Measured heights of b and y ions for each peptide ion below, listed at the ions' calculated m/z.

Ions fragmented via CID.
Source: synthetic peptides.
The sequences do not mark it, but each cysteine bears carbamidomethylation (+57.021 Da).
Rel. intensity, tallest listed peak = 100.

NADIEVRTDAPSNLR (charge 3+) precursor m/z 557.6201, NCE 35
175.12 1 y1
186.09 11 b2
245.14 1 y4++
288.20 1 y2
293.67 11 y5++
301.11 7 b3
329.19 2 y6++
399.71 3 b7++
402.25 1 y3
414.20 7 b4
437.22 1 y8++
450.23 1 b8++
489.28 3 y4
507.75 13 b9++
515.28 11 y9++
543.24 9 b5
543.26 9 b10++
564.81 10 y10++
586.33 18 y5
591.79 1 b11++
629.33 35 y11++
635.31 1 b12++
642.31 2 b6
657.37 8 y6
685.87 31 y12++
692.33 1 b13++
743.39 100 y13++
748.87 1 b14++
772.39 1 y7
778.90 11 y14++
798.41 1 b7
873.44 2 y8
899.46 1 b8
1014.49 1 b9
1085.52 3 b10

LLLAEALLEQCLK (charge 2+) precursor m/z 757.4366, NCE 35
227.18 3 b2
260.20 3 y2
340.26 4 b3
395.71 1 y6++
411.30 4 b4
420.23 31 y3
452.25 1 y7++
487.77 1 y8++
540.34 9 b5
548.29 54 y4
552.29 1 y9++
587.81 1 y10++
611.38 31 b6
644.35 11 y11++
677.33 100 y5
700.89 1 y12++
724.46 66 b7
790.41 70 y6
837.54 69 b8
903.50 34 y7
966.59 51 b9
974.53 29 y8
1094.65 27 b10
1103.58 22 y9
1174.61 16 y10
1254.68 11 b11
1287.70 8 y11
1367.76 30 b12
1400.78 1 y12

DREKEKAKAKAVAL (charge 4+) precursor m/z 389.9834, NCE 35
132.10 3 y1
177.10 1 b4+++
201.09 1 b3++
203.14 1 y2
220.11 1 b5+++
251.17 1 y5++
265.14 1 b4++
272.14 1 b2
286.49 1 b7+++
286.69 1 y6++
300.54 1 y9+++
329.19 1 b8+++
329.66 1 b5++
343.55 1 y10+++
350.74 5 y7++
352.86 1 b9+++
373.24 1 y4
393.71 1 b6++
395.56 1 b10+++
401.18 1 b3
419.24 1 b11+++
429.23 1 b7++
429.27 1 y12+++
450.31 1 y9++
452.26 11 b12+++
475.94 100 b13+++
493.27 1 b8++
501.34 1 y5
514.83 1 y10++
528.79 1 b9++
529.27 1 b4
572.38 1 y6
578.87 1 y11++
592.84 1 b10++
628.36 1 b11++
643.40 1 y12++
658.32 1 b5
677.89 1 b12++
700.47 1 y7
771.51 1 y8
786.41 1 b6
857.45 1 b7

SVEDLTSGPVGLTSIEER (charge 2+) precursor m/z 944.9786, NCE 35
304.16 6 y2
316.15 2 b3
431.18 6 b4
433.20 33 y3
502.27 1 y9++
544.26 11 b5
546.29 10 y4
579.31 1 y11++
622.83 1 y12++
633.32 38 y5
645.31 11 b6
673.35 2 y13++
729.89 4 y14++
732.34 12 b7
734.37 57 y6
787.41 6 y15++
789.36 15 b8
847.45 13 y7
851.93 16 y16++
886.42 4 b9
901.46 1 y17++
904.47 88 y8
985.48 29 b10
1003.54 3 y9
1042.51 5 b11
1100.59 84 y10
1155.59 21 b12
1157.62 100 y11
1244.65 76 y12
1256.64 15 b13
1343.67 4 b14
1345.70 51 y13
1456.75 20 b15
1458.78 4 y14
1573.81 3 y15
1585.80 7 b16
1702.85 1 y16
1714.84 5 b17

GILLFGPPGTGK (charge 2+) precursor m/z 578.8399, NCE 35
171.11 2 b2
204.13 1 y2
284.20 42 b3
305.18 1 y3
362.20 1 y4
380.70 2 y8++
397.28 50 b4
437.25 6 y9++
459.26 1 y5
493.79 10 y10++
544.35 100 b5
550.33 3 y11++
556.31 57 y6
601.37 69 b6
613.33 47 y7
698.42 3 b7
760.40 37 y8
795.48 3 b8
852.50 1 b9
873.48 11 y9
986.57 3 y10
1010.57 4 b11

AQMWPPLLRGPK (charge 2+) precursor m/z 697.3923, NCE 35
200.10 4 b2
244.17 1 y2
301.19 2 y3
331.14 12 b3
342.23 1 y6++
390.76 1 y7++
439.28 14 y8++
457.29 4 y4
517.22 11 b4
532.32 10 y9++
547.30 1 b9++
570.37 4 y5
597.84 9 y10++
614.28 3 b5
624.34 2 b11++
661.87 5 y11++
683.46 6 y6
711.33 1 b6
780.51 11 y7
824.41 2 b7
877.56 100 y8
937.50 1 b8
1063.64 8 y9
1093.60 2 b9
1150.62 2 b10
1194.68 5 y10
1247.67 1 b11

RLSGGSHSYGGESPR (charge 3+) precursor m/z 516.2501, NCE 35
175.12 2 y1
179.12 2 b3++
180.11 1 y3++
244.63 1 y4++
270.19 1 b2
272.17 2 y2
273.14 1 y5++
279.65 1 b6++
348.18 58 b7++
357.22 4 b3
359.20 22 y3
383.18 52 y7++
391.70 100 b8++
414.25 1 b4
426.70 2 y8++
471.27 6 b5
473.23 19 b9++
488.25 6 y4
495.23 12 y9++
501.74 21 b10++
530.25 10 b11++
538.74 1 y10++
545.27 19 y5
558.30 38 b6
567.25 1 y11++
594.77 24 b12++
595.76 4 y12++
602.29 100 y6
638.29 7 b13++
639.28 4 y13++
686.82 4 b14++
695.36 22 b7
695.82 22 y14++
765.35 66 y7
782.39 4 b8
852.38 55 y8
945.45 1 b9
989.44 1 y9
1002.48 1 b10
1059.50 1 b11
1076.48 1 y10
1133.50 1 y11
1188.54 1 b12
1190.52 1 y12
1277.55 1 y13

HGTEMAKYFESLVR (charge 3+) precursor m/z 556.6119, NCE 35
175.12 6 y1
194.14 1 y3++
195.09 10 b2
213.09 2 b4++
274.19 6 y2
296.14 4 b3
302.18 1 y5++
314.13 3 b6++
375.71 1 y6++
378.18 1 b7++
387.27 8 y3
425.18 15 b4
457.24 29 y7++
459.71 40 b8++
474.30 51 y4
521.29 21 y8++
533.24 18 b9++
556.22 1 b5
597.77 8 b10++
603.35 73 y5
622.33 24 y10++
627.26 72 b6
641.28 4 b11++
686.85 10 y11++
697.82 5 b12++
737.37 43 y12++
747.36 8 b13++
750.41 100 y6
755.35 47 b7
765.88 84 y13++
913.48 80 y7
918.41 1 b8
1041.57 4 y8
1065.48 1 b9
1112.61 2 y9
1194.52 1 b10
1243.65 1 y10
1281.56 1 b11